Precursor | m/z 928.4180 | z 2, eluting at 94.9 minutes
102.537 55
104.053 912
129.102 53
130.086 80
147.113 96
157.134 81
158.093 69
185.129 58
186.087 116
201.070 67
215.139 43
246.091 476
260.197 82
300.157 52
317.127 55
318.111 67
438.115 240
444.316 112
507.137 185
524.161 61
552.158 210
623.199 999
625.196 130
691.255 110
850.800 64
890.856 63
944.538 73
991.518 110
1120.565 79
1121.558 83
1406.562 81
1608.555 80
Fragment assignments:
- immonium M, 104.053
- y1-H2O, 129.102
- y1-NH3, 130.086
- y1, 147.113
- int AI-CO, 157.134
- int NA-CO, 158.093
- int AI, 185.129
- int NA, 186.087
- int MN, 246.091
- y2, 260.197
- int DAL, 300.157
- int MNA, 317.127
- int AMD, 318.111
- b3, 438.115
- y4, 444.316
- a4, 524.161
- b4, 552.158
- b5, 623.199
- y9, 991.518
- y10, 1120.565
Candidate sequences:
1. C(pyrocam)YMNAIETEAMDALLK: fair, 70%
2. another sequence or form: speculative, 30%

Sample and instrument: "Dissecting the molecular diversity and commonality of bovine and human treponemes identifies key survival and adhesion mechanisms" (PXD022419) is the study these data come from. The sample: material: cell pellet. The digesting enzyme was trypsin. Analysis was carried out on Q Exactive.